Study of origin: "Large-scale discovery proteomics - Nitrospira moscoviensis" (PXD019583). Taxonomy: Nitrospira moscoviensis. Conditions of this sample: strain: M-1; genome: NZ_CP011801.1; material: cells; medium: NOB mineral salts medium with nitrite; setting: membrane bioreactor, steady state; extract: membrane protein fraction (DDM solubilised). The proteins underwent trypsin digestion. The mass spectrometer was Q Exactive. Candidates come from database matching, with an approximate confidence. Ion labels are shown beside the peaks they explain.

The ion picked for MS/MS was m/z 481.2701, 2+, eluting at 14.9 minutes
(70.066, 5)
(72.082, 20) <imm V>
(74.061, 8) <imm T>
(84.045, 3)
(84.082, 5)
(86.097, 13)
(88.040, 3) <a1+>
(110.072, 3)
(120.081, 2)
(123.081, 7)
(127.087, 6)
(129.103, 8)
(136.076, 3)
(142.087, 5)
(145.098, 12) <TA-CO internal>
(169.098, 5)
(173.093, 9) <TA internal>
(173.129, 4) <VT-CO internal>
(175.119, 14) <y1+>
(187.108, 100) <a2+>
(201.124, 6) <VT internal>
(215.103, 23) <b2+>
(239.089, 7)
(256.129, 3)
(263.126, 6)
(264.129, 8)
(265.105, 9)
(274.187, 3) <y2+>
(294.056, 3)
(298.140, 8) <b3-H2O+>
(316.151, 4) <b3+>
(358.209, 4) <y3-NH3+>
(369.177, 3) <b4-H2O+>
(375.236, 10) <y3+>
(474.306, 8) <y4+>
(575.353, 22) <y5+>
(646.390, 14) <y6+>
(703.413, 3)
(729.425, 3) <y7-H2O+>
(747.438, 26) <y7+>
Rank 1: DVTATVTVR
Reliability: very high, 99%
Modified residues: none
Elemental formula: C40H72N12O15
Precursor error: +1.7 ppm
Matched intensity: 74%
Protein match: Large ribosomal subunit protein bL9 (rplI, A0A0K2G6G8)
Location: 135-143
Organism: Nitrospira moscoviensis
Order taken from the database: D1-V2